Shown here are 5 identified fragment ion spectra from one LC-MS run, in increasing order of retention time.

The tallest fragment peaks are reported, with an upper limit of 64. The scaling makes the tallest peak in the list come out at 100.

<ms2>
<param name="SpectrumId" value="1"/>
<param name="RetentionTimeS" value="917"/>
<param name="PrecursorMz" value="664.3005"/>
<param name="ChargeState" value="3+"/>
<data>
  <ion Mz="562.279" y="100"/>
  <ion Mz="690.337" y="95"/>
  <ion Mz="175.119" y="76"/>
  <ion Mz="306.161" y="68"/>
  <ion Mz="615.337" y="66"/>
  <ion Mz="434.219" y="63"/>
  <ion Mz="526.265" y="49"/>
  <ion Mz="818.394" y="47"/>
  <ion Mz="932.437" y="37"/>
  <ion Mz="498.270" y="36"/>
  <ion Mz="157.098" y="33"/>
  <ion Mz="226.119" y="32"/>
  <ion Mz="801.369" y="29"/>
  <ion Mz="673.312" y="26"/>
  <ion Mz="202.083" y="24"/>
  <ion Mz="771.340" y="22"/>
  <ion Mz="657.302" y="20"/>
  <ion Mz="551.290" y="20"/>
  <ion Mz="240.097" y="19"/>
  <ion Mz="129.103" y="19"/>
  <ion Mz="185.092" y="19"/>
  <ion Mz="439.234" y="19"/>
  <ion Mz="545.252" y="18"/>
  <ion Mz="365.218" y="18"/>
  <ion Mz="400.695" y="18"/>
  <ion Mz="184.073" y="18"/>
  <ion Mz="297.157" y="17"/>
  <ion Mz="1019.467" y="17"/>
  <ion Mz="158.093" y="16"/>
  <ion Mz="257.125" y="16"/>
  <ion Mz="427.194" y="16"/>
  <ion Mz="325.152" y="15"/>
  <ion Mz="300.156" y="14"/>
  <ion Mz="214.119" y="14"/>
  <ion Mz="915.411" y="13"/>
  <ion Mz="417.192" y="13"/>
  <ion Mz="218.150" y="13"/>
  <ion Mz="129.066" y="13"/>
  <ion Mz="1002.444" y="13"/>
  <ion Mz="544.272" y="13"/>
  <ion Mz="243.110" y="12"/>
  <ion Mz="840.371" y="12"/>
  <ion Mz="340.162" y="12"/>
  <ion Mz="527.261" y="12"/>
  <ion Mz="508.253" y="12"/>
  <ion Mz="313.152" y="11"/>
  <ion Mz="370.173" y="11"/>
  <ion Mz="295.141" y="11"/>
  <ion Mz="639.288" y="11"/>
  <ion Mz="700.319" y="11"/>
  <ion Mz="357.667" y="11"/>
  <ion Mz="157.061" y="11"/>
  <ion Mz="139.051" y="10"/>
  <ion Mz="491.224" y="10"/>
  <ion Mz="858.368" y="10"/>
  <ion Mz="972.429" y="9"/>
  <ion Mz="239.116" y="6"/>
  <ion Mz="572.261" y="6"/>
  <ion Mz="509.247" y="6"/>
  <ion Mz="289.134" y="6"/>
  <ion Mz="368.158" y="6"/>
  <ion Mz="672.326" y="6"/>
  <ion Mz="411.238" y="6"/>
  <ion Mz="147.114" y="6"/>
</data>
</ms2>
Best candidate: SPQGGVMGGSNSNQQQQMR
Estimated confidence: 99%
Next best: n/a
Elemental formula: C76H127N29O30S2; Backbone bonds with an ion: 16 of 18
Peaks accounted for: 562.279 (y4), 690.337 (y5), 175.119 (y1), 306.161 (y2), 434.219 (y3), 526.265 (b6), 818.394 (y6), 932.437 (y7), 498.270 (a6), 157.098 (a2), 226.119 (int. PQ), 801.369 (y6-17), 673.312 (y5-17), 202.083 (int. SN), 771.340 (b9), 657.302 (b7), 185.092 (b2), 439.234 (int. PQGGV), 545.252 (y4-17), 184.073 (int. SN-18), 1019.467 (y8), 158.093 (y1-17), 257.125 (int. QQ), 427.194 (b5), 214.119 (int. GGV), 915.411 (y7-17), 417.192 (y3-17), 1002.444 (y8-17), 544.272 (y4-18), 243.110 (int. NQ), 840.371 (b10-18), 340.162 (int. PQGG), 508.253 (b6-18), 313.152 (b3), 370.173 (b4), 295.141 (b3-18), 639.288 (y11^2+), 972.429 (b11), 289.134 (y2-17)

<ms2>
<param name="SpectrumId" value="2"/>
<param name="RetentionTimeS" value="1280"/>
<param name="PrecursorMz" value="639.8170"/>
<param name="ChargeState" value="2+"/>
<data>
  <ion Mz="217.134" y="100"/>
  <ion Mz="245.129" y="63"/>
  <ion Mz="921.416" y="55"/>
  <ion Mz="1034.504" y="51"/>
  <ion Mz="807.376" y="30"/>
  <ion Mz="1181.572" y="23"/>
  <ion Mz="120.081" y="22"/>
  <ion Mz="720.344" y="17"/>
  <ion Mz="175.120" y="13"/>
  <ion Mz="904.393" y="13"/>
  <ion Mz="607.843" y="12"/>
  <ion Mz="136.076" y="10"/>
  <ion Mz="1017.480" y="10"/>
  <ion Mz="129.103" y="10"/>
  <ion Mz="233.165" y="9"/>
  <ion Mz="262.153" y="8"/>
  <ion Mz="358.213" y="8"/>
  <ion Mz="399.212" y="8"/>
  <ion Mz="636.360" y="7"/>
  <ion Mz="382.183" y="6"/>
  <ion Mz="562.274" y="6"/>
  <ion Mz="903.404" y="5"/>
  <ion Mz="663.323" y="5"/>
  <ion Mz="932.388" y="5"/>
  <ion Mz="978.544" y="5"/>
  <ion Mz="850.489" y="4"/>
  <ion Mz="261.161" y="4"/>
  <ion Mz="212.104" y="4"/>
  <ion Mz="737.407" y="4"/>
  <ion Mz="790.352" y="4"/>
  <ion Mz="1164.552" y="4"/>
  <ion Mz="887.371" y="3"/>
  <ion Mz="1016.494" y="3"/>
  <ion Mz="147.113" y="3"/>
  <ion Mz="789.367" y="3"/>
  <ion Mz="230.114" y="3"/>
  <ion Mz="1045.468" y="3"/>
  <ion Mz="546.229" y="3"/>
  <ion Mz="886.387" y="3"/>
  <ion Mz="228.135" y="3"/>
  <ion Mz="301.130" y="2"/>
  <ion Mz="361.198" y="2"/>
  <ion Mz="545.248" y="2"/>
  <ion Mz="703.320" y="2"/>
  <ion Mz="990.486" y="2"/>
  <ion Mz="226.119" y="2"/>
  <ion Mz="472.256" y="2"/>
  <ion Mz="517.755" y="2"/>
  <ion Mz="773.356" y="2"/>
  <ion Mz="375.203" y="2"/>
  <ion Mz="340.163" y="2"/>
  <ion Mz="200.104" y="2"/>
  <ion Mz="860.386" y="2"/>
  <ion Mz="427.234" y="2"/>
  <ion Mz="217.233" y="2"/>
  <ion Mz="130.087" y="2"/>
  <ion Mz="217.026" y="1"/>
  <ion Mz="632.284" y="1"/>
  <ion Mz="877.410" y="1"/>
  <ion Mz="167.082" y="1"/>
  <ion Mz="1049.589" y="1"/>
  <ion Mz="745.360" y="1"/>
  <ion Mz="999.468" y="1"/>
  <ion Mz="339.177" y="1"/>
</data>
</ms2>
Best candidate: PFLNSGTYHSR
Estimated confidence: 99%
Next best: n/a
Elemental formula: C57H83N17O17; Backbone bonds with an ion: 10 of 10
Peaks accounted for: 217.134 (a2), 245.129 (b2), 921.416 (y8), 1034.504 (y9), 807.376 (y7), 1181.572 (y10), 120.081 (imm. F), 720.344 (y6), 175.120 (y1), 904.393 (y8-17), 136.076 (imm. Y), 1017.480 (b9), 233.165 (int. FL-28), 262.153 (y2), 358.213 (b3), 399.212 (y3), 382.183 (y3-17), 562.274 (y4), 903.404 (y8-18), 663.323 (y5), 261.161 (int. FL), 790.352 (y7-17), 1164.552 (y10-17), 1016.494 (y9-18), 789.367 (y7-18), 228.135 (int. LN), 301.130 (int. YH), 545.248 (y4-17), 703.320 (y6-17), 472.256 (b4), 517.755 (y9^2+), 375.203 (int. FLN), 999.468 (b9-18)

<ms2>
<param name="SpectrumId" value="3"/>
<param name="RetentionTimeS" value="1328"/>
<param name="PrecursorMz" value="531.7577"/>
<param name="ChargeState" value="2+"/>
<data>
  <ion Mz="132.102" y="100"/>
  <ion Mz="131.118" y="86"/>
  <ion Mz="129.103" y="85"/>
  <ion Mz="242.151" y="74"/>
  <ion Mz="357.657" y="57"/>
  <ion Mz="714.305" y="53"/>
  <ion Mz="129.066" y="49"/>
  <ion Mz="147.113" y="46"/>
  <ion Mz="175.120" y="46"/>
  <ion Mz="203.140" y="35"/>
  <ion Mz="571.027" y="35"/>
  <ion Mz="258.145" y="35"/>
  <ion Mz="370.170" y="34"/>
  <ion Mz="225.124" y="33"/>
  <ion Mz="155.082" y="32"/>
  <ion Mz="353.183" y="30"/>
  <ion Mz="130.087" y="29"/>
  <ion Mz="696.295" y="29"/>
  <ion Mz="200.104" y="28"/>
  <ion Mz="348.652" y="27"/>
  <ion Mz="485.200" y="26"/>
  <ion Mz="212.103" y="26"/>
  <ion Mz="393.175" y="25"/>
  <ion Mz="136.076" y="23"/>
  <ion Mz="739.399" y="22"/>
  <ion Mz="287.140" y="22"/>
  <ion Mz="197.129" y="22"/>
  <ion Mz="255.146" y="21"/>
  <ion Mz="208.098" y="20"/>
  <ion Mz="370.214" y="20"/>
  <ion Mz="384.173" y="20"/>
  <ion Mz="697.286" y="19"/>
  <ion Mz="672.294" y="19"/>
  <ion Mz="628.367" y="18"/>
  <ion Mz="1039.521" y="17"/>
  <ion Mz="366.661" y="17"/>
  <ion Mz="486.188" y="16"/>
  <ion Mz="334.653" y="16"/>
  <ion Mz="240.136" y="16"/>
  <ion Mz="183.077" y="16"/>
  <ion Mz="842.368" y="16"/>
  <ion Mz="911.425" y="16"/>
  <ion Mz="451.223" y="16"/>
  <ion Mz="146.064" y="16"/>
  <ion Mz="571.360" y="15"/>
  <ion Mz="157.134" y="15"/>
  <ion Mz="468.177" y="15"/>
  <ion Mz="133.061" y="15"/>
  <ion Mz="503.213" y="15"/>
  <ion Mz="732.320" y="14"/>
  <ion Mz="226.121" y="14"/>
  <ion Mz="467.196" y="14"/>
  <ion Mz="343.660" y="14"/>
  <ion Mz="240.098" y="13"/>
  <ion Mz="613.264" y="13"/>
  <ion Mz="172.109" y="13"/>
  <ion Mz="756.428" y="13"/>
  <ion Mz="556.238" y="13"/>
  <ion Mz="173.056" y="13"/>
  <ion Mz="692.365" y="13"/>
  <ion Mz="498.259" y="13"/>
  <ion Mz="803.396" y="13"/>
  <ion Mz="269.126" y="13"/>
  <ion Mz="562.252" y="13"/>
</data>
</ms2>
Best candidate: QASTDAGTAGAL
Estimated confidence: 99%
Next best: n/a
Elemental formula: C42H71N13O19; Backbone bonds with an ion: 6 of 11
Peaks accounted for: 132.102 (y1), 242.151 (y3-18), 714.305 (b8-18), 203.140 (y2), 370.170 (b4-18), 200.104 (b2), 485.200 (b5-18), 287.140 (b3), 486.188 (b5-17), 183.077 (b2-17), 842.368 (b10-18), 503.213 (b5), 732.320 (b8), 613.264 (b7-18), 172.109 (a2), 556.238 (b6-18), 269.126 (b3-18)

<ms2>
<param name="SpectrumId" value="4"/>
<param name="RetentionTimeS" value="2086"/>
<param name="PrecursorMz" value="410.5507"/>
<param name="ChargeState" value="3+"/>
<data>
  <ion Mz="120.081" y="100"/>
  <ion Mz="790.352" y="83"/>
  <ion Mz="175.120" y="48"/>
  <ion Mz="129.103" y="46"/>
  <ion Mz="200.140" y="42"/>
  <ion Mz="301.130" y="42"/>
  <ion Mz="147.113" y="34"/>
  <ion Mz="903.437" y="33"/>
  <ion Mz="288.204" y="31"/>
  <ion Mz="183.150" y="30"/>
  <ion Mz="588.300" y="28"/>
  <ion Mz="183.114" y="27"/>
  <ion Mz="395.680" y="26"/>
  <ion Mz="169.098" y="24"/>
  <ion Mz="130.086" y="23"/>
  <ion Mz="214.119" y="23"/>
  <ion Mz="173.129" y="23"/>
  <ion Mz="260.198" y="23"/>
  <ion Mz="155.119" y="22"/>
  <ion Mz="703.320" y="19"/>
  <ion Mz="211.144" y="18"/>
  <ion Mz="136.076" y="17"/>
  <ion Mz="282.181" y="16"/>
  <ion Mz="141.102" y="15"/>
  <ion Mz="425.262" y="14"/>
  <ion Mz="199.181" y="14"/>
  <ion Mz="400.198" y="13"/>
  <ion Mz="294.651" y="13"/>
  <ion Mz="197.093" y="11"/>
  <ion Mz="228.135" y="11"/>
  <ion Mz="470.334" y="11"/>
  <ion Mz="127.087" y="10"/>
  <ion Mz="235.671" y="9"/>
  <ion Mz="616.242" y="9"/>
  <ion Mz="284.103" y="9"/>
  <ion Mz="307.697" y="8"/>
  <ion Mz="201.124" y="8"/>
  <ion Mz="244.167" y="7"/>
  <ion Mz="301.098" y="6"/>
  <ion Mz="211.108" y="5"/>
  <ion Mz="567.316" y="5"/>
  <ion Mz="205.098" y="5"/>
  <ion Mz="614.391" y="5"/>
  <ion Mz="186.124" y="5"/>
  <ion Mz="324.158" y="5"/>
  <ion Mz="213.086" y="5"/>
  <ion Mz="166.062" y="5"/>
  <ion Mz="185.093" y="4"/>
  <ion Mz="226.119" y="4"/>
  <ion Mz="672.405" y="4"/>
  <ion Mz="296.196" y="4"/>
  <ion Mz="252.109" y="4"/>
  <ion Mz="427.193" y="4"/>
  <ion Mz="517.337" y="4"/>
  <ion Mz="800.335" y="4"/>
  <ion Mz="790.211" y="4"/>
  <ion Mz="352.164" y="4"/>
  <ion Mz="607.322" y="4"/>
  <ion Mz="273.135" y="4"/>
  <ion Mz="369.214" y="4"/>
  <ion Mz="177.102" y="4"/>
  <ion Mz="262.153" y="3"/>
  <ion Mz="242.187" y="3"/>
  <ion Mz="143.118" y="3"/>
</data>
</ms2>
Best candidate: VNILSDM[Dioxidation]HLR
Estimated confidence: 90%
Next best: n/a
Elemental formula: C51H88N16O17S; Backbone bonds with an ion: 8 of 9
Peaks accounted for: 790.352 (y6), 175.120 (y1), 903.437 (y7), 288.204 (y2), 395.680 (y6^2+), 214.119 (b2), 703.320 (y5), 425.262 (y3), 294.651 (y4^2+), 197.093 (b2-17), 186.124 (a2), 352.164 (y5^2+)

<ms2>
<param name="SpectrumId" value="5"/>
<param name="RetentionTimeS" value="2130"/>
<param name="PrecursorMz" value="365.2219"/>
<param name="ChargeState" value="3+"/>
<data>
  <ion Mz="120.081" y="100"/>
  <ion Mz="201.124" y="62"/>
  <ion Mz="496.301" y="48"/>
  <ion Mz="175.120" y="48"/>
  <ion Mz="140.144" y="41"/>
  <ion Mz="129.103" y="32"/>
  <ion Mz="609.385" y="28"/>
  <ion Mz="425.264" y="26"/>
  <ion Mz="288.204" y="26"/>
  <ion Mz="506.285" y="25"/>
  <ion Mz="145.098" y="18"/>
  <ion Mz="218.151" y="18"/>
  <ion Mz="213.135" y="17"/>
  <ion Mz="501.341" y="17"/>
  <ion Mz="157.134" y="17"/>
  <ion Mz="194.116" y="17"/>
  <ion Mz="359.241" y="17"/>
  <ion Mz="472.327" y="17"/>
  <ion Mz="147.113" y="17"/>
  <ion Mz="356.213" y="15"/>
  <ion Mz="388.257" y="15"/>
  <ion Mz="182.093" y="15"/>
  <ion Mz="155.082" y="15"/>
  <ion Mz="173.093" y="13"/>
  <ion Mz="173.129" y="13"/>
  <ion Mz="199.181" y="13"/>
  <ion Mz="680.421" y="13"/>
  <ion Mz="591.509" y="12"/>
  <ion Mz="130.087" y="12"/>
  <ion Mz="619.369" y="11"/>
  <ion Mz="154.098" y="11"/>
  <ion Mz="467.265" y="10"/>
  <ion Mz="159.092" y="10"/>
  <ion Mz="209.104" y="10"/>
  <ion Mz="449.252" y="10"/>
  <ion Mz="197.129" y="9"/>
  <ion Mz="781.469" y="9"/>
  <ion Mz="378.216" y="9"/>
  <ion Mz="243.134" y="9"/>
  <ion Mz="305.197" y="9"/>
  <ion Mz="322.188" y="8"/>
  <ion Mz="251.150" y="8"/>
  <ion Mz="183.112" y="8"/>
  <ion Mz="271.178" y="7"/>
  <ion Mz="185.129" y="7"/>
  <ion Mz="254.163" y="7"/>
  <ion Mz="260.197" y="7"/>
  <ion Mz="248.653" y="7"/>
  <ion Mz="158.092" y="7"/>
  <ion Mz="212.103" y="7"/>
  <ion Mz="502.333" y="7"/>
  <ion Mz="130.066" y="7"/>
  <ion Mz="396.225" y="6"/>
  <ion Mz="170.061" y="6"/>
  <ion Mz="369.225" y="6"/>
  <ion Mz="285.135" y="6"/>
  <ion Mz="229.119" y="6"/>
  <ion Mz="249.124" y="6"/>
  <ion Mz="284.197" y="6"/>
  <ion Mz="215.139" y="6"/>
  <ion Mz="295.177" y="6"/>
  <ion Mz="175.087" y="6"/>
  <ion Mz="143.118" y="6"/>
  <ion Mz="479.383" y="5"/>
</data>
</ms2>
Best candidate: QAITALAHLR
Estimated confidence: 99%
Next best: n/a
Elemental formula: C48H84N16O13; Backbone bonds with an ion: 7 of 9
Peaks accounted for: 496.301 (y4), 175.120 (y1), 609.385 (y5), 425.264 (y3), 288.204 (y2), 213.135 (y3^2+), 182.093 (b2-18), 680.421 (y6), 467.265 (b5-18), 781.469 (y7), 305.197 (y5^2+), 322.188 (int. LAH), 271.178 (y2-17), 248.653 (y4^2+), 158.092 (y1-17), 396.225 (b4-18), 295.177 (b3-18)

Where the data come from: The sample was obtained from Homo sapiens. Digestion protease: trypsin. Instrument used: LTQ Orbitrap Elite. Fragmentation used: HCD.